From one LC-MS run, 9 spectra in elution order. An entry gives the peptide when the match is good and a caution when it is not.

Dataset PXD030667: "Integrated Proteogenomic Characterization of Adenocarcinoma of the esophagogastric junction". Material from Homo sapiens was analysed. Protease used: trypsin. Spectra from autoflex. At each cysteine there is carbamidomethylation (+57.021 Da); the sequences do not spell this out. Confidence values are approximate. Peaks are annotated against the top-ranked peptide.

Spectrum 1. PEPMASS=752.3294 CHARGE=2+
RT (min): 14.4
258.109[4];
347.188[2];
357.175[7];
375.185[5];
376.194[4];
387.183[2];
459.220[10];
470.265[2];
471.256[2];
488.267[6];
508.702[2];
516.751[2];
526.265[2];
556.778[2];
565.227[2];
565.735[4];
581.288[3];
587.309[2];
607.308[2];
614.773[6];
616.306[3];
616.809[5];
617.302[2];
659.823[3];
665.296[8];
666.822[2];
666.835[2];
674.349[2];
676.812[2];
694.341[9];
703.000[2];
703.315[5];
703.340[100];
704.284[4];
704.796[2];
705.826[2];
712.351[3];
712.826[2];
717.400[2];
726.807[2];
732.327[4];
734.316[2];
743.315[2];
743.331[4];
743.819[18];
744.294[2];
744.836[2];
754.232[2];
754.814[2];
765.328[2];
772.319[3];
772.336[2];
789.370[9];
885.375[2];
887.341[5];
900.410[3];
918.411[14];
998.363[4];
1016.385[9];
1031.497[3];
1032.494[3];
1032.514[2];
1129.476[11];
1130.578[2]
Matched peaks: 703.340 [precursor-H3PO4²⁺], 743.819 [precursor-NH3²⁺], 918.411 [y8-H3PO4], 1129.476 [y9], 1016.385 [y8], 357.175 [b4-H2O], 488.267 [b5], 375.185 [b4], 1032.494 [y9-H3PO4 13C], 1031.497 [y9-H3PO4], 587.309 [y5-H3PO4], 347.188 [a4], 743.315 [precursor-H2O²⁺], 508.702 [y8²⁺]
Match: TVSSLSEDLES(ph)TR
Reliability: 0.50
Alternative assignments: TVSSLESDLES(ph)TR (0.20); TVSSLSEDLEST(ph)R (0.15)

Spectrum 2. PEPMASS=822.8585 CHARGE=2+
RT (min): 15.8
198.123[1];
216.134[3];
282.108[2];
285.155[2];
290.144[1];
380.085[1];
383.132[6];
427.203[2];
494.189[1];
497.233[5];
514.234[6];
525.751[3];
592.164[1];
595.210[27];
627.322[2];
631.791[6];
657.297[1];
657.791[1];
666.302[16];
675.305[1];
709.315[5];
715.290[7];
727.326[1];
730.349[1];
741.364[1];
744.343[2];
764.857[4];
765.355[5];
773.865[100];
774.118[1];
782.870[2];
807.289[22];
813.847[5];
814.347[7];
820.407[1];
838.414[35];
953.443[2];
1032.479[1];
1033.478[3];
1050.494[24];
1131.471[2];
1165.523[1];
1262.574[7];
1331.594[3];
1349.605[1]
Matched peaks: 773.865 [precursor-H3PO4²⁺], 838.414 [y7], 595.210 [b5], 1050.494 [y9], 807.289 [b7], 666.302 [y12-H3PO4²⁺], 1262.574 [y11], 814.347 [precursor-NH3²⁺], 715.290 [y12²⁺], 631.791 [y11²⁺], 383.132 [b3], 514.234 [y4], 497.233 [b5-H3PO4], 709.315 [b7-H3PO4], 813.847 [precursor-H2O²⁺], 525.751 [y9²⁺], 1331.594 [y12-H3PO4], 216.134 [b2], 285.155 [b3-H3PO4], 627.322 [y5], 427.203 [y3], 1131.471 [b10], 953.443 [y8], 741.364 [y6], 1032.479 [y9-H2O], 820.407 [y7-H2O], 1165.523 [y10], 198.123 [b2-H2O], 380.085 [S(ph)PD internal], 290.144 [y2], 730.349 [y13-H3PO4²⁺]
Match: SKS(ph)PDPDPNLSHDR
Reliability: 0.99
Chemical formula: C64H102N21O28P
Explained intensity: 92%

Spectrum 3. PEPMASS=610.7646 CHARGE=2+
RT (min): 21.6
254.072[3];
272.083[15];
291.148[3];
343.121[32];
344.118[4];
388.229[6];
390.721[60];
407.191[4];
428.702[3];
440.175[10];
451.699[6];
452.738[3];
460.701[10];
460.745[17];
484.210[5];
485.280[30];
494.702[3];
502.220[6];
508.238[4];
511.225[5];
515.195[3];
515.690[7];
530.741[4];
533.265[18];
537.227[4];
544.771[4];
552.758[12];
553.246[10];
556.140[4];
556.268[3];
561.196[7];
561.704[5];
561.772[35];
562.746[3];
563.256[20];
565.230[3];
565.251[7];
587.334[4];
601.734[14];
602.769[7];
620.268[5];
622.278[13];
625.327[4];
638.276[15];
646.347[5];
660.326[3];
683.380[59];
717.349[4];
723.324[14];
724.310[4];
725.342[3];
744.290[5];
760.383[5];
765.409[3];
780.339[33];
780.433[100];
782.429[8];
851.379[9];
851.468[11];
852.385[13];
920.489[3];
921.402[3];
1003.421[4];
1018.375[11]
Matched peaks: 780.433 [y7], 390.721 [y7²⁺], 683.380 [y6], 561.772 [precursor-H3PO4²⁺], 343.121 [b4-H3PO4], 485.280 [y4], 460.745 [y9-H3PO4²⁺], 272.083 [b3-H3PO4], 638.276 [b7-H3PO4], 851.468 [y8], 440.175 [b5-H3PO4], 388.229 [y3], 537.227 [b6-H3PO4], 920.489 [y9-H3PO4]
Match: SDS(ph)APPTPVNR
Reliability: 0.75
Alternative assignments: S(ph)DSAPPTPVNR (0.20)
The peaks do not settle the modification site.

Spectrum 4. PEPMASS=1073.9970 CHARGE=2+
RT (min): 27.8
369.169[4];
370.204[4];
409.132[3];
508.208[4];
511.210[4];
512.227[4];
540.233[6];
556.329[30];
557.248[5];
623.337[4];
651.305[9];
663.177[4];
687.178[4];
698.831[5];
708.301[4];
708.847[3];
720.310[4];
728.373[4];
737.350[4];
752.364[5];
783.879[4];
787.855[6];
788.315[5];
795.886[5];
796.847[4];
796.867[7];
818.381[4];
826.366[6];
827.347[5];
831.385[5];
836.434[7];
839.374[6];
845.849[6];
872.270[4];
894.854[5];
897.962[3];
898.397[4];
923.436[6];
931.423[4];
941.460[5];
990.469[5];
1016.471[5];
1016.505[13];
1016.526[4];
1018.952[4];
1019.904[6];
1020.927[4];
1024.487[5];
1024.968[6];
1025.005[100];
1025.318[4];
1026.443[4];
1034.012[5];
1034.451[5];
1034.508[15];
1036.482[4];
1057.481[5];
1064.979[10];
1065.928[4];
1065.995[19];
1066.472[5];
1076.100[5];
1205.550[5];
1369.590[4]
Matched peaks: 1025.005 [precursor-H3PO4²⁺], 556.329 [y4], 1064.979 [precursor-H2O²⁺], 540.233 [b6-NH3], 923.436 [y7], 839.374 [y14²⁺], 557.248 [b6], 795.886 [y13²⁺], 1034.451 [y8-NH3], 818.381 [y6-H2O], 720.310 [y5-NH3], 737.350 [y5], 369.169 [b4]
Match: (pyro)-QGSITSPQANEQSVT(ph)PQRR
Reliability: 0.85
Chemical formula: C84H140N29O35P
Explained intensity: 41%

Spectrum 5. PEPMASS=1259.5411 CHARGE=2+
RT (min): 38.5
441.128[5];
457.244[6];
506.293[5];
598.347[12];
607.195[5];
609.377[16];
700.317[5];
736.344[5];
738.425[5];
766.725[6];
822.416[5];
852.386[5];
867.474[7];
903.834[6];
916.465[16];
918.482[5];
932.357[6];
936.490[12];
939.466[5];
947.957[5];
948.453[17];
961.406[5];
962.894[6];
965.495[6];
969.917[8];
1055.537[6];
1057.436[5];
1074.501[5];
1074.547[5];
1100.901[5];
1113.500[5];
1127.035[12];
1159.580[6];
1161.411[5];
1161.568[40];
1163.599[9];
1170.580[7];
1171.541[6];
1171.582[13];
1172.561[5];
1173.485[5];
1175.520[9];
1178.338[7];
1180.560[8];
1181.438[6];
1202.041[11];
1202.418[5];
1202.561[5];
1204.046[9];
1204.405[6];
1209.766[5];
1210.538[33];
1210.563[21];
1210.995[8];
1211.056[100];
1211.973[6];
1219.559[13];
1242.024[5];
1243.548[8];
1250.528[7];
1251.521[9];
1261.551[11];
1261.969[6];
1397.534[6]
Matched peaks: 1210.563 [precursor-H3PO4²⁺], 609.377 [b5], 936.490 [b8-H3PO4], 1251.521 [y10-NH3], 1250.528 [b10], 1170.580 [y10-H3PO4], 867.474 [b7], 1055.537 [y9-H3PO4], 738.425 [b6]
Match: VQRPKEES(ph)SEDENEVS(ph)NILR
Reliability: 0.65
Alternative assignments: VQRPKEESS(ph)EDENEVS(ph)NILR (0.20)
The peaks do not settle the modification site.

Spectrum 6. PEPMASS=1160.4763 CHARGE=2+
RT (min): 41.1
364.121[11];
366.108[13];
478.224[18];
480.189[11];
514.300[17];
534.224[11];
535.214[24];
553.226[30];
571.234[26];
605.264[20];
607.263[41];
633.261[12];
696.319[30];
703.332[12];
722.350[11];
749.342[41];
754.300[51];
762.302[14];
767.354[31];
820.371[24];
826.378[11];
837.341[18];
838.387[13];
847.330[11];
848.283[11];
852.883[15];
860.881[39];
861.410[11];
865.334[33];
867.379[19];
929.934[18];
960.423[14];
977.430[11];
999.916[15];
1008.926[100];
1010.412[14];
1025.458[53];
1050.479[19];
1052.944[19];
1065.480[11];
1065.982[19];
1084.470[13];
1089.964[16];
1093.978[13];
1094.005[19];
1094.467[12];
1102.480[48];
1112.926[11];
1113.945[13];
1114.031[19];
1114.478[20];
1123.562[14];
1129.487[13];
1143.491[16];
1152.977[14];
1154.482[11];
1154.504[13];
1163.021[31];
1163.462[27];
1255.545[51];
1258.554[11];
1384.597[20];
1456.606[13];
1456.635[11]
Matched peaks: 1008.926 [y18²⁺], 1025.458 [y9], 1255.545 [y11], 754.300 [y6], 607.263 [y5], 860.881 [y16-H3PO4²⁺], 865.334 [b8], 767.354 [b8-H3PO4], 571.234 [b6-H3PO4], 1384.597 [y12], 867.379 [y7], 837.341 [a8], 478.224 [y4], 999.916 [y18-H2O²⁺], 838.387 [b9-H3PO4], 1154.504 [y10], 366.108 [PTS(ph) internal], 633.261 [PTS(ph)PVA internal], 826.378 [y15²⁺], 847.330 [b8-H2O]
Match: ESSPTS(ph)PVAETEGTIM(ox)EESSR
Reliability: 0.90
Alternative assignments: ESSPT(ph)SPVAETEGTIM(ox)EESSR (0.05)
The peaks do not settle the modification site.
Chemical formula: C89H147N24O44PS
Explained intensity: 43%

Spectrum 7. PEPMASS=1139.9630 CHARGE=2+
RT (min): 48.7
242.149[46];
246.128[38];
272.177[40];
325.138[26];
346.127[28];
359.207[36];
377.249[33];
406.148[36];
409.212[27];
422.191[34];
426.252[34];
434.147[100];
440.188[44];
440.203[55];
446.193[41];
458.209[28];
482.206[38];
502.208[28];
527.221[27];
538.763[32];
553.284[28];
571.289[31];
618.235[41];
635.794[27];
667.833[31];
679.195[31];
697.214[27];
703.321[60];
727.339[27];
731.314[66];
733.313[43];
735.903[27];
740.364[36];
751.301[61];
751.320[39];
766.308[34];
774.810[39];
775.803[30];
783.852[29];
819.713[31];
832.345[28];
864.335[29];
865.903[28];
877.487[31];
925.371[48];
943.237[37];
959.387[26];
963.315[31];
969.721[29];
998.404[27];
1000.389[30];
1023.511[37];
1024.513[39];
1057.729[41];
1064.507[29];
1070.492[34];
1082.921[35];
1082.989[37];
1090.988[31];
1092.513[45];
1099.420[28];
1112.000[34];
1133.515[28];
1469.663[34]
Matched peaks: 434.147 [b3], 731.314 [b6], 703.321 [a6], 925.371 [y8], 733.313 [y6-H2O], 618.235 [b5], 272.177 [y2], 774.810 [y13²⁺], 1024.513 [y10-H3PO4 13C], 751.320 [y6], 246.128 [a2], 1023.511 [y10-H3PO4], 740.364 [y7-H3PO4], 766.308 [y13-NH3²⁺], 1090.988 [precursor-H3PO4²⁺]
Match: CICPSLPYS(ph)PVSSPQSS(ph)PR
Reliability: 0.55
Alternative assignments: CICPSLPYS(ph)PVSSPQS(ph)SPR (0.30)
The peaks do not settle the modification site.

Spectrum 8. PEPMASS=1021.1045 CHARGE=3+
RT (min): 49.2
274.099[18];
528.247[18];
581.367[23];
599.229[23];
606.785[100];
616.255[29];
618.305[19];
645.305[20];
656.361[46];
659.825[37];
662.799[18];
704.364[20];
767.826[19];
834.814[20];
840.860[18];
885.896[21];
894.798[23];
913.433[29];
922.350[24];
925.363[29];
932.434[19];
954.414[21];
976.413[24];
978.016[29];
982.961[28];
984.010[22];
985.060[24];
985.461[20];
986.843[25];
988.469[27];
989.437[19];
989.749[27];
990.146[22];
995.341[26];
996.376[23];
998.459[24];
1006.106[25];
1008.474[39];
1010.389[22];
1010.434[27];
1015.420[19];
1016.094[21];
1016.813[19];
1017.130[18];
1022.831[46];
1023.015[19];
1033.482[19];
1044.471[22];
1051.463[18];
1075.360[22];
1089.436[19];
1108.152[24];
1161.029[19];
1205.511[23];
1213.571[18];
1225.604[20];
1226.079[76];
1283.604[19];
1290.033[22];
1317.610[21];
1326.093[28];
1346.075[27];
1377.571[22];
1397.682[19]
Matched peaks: 606.785 [y11²⁺], 925.363 [b15²⁺], 988.469 [precursor-H3PO4³⁺], 1346.075 [y22²⁺], 1044.471 [y9], 954.414 [y24³⁺], 767.826 [b13²⁺], 1015.420 [precursor-NH3³⁺], 1161.029 [y20-NH3²⁺], 1089.436 [b18²⁺], 662.799 [y12-NH3²⁺]
Match: AELGS(ph)WSSQEHLEWEPACQTPQPSAR
Reliability: 0.25
Alternative assignments: AELGSWS(ph)SQEHLEWEPACQTPQPSAR (0.20); AELGSWSS(ph)QEHLEWEPACQTPQPSAR (0.10)
The peaks do not settle the modification site.

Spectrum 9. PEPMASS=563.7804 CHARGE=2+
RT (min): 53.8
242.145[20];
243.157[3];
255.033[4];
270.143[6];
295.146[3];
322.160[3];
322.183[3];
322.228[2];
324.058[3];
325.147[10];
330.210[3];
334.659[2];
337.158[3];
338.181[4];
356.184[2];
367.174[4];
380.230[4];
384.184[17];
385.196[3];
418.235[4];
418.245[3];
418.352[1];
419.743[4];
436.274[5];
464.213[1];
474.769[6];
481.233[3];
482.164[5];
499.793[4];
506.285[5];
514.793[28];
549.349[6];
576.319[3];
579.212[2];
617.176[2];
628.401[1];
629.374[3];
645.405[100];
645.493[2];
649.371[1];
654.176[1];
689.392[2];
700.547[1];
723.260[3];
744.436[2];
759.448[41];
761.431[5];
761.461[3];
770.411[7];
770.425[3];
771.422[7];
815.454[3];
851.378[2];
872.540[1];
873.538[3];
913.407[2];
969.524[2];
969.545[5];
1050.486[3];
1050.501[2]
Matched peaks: 645.405 [y5], 759.448 [y6], 514.793 [precursor-H3PO4²⁺], 384.184 [b4-H3PO4], 270.143 [b3-H3PO4], 482.164 [b4], 255.033 [b2], 380.230 [y6²⁺], 322.183 [y2], 481.233 [b5-H3PO4], 418.245 [y3-NH3], 579.212 [b5], 872.540 [y7]
Match: S(ph)SLNPILFR
Reliability: 0.55
Alternative assignments: SS(ph)LNPILFR (0.45)
The peaks do not settle the modification site.